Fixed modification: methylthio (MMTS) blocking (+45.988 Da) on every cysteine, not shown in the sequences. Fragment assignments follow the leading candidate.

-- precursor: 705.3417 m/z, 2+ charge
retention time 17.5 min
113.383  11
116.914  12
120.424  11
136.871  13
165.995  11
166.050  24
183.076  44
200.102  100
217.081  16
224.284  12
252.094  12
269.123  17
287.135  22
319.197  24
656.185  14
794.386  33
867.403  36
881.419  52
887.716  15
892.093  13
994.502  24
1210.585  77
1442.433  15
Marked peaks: y3 +TAK at 319.197; y8 at 794.386; y9 +S at 881.419; y10 +L at 994.502; y12 +SE at 1210.585; b2 +AQ at 200.102; b3 +S at 287.135; b2-NH3 at 183.076; b3-H2O at 269.123; int(SE) at 217.081
Peptide matches:
1. AQSELSSASSE[Methyl]TAK | 35%

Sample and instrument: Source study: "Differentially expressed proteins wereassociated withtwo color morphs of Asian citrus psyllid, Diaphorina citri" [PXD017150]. Species of origin: Diaphorina citri. Protein cleavage by trypsin. For these measurements the instrument was Q Exactive.